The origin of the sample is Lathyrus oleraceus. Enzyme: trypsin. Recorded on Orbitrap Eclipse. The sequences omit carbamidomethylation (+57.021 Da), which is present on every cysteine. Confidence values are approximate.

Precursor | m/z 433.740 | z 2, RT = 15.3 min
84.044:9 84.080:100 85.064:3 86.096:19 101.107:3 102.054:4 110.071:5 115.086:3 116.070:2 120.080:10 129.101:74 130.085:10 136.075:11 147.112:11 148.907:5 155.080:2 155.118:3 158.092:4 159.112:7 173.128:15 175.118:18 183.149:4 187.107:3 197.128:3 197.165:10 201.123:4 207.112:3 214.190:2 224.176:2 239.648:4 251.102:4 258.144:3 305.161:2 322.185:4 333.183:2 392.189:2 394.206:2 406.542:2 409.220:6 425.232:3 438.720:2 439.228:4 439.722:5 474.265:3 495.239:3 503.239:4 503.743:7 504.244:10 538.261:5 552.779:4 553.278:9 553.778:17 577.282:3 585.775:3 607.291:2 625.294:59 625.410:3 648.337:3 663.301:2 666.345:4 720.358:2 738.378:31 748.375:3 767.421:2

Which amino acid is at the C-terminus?
Arginine, symbol R.

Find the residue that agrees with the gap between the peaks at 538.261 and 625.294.
The step is 87.033; serine (S) has residue mass 87.032 and matches it.

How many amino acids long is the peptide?
7 residues long.

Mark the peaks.
175.12 y1
322.19 y2
409.22 y3
538.26 y4
625.29 y5
738.38 y6
158.09 y1-NH3
305.16 y2-NH3
392.19 y3-NH3
224.18 b2-H2O
101.11 a1
214.19 a2
84.04 Imm-E-H2O
84.08 Imm-K-NH3
86.10 Imm-L/I
102.05 Imm-E
120.08 Imm-F

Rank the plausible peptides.
KISESFR
Assignment confidence: near certain, 99%
Also possible: none

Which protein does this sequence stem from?
PsbP domain-containing protein 4 (KIW84_052493, A0A9D4WMT5, Pisum sativum), residues 261 to 267.

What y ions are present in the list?
y1, y2, y3, y4, y5 and y6.